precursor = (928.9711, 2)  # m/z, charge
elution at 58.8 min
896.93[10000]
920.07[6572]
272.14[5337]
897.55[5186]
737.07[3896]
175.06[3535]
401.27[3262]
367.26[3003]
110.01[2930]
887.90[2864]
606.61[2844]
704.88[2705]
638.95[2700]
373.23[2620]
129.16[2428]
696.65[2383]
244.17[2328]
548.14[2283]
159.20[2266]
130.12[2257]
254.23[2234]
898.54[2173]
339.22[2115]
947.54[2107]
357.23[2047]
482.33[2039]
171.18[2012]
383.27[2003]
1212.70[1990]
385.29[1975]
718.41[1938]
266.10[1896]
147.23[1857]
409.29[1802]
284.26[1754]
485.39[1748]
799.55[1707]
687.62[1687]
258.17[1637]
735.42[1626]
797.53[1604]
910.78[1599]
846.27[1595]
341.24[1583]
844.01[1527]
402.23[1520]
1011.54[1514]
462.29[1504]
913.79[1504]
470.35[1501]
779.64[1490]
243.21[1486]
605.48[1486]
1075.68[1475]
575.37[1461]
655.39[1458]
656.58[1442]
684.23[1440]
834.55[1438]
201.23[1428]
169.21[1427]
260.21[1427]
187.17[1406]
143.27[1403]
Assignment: (+26)-SGTLPVHQIVGM(ox)GEAYR, probable, 85%; none of these, unlikely, 15%
PTMs: an acetaldehyde adduct on the N-terminus and oxidation on M12; Precursor mass error: +1.4 ppm; Bond coverage: 10 of 16; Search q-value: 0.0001; Neutral mass: 1855.928 Da
Annotated peaks: 110.01: imm. H | 143.27: a2 | 171.18: b2 | 175.06: y1 | 244.17: a3 | 254.23: b3-H2O | 272.14: b3 | 357.23: a4 | 367.26: b4-H2O | 385.29: b4 | 409.29: y3 | 482.33: b5 | 638.95: y11++ | 718.41: b7 | 737.07: y13++ | 799.55: y7 | 844.01: y15++ | 846.27: b8 | 920.07: prec-H2O++ | 1011.54: y9

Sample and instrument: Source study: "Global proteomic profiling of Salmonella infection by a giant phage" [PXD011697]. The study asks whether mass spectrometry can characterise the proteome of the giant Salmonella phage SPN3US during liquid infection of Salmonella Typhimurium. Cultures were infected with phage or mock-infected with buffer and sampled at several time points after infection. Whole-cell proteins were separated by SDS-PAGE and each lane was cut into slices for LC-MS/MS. The sample: organism: Salmonella enterica serovar Typhimurium; material: cells; medium: M9CA medium with glucose. Proteins were proteolysed with trypsin. Recorded on Orbitrap Fusion Lumos. Low-resolution MS/MS; allow 0.5 m/z on fragment masses.